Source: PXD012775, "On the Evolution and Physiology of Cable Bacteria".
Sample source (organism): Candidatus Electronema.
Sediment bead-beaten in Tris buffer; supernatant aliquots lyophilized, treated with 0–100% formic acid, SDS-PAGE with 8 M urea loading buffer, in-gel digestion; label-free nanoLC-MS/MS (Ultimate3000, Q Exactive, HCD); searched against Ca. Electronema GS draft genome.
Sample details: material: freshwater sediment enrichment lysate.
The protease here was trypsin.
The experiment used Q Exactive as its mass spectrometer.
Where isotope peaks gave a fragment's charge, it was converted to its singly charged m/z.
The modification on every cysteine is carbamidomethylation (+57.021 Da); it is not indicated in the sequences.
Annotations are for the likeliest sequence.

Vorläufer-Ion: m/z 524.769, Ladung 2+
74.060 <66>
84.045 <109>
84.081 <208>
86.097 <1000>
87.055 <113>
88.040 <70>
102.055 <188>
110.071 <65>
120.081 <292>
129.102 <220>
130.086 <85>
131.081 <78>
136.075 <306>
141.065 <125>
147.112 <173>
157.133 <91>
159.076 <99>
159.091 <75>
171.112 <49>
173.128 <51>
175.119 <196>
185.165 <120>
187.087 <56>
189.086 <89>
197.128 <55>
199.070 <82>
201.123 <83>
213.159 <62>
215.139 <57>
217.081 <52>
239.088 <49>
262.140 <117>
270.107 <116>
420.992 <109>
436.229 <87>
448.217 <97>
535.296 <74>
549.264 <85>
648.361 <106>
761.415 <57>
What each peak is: {"147.112": "y1", "262.140": "y2", "448.217": "y3", "549.264": "y4", "761.415": "y6", "159.076": "b2", "129.102": "y1-H2O", "130.086": "y1-NH3", "141.065": "b2-H2O", "270.107": "b3-H2O", "131.081": "a2", "173.128": "internal VT-CO", "185.165": "internal LV-CO", "189.086": "internal SE-CO", "199.070": "internal SE-H2O", "201.123": "internal VT", "213.159": "internal LV", "217.081": "internal SE", "74.060": "immonium T", "84.045": "immonium E-H2O", "84.081": "immonium K-NH3", "86.097": "immonium L/I", "88.040": "immonium D", "102.055": "immonium E", "159.091": "immonium W"}
Putative peptide: ASELVTWDK (confident)
Modified residues: none | Calculated monoisotopic mass: 1047.5237 Da | Share of listed intensity explained: 67% | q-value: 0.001 | From protein: Acetyl-coenzyme A synthetase (acsA, A0A521FZI6) | Position in protein: 55-63 | Order not shown by the fragments: A1-S2, L4-V5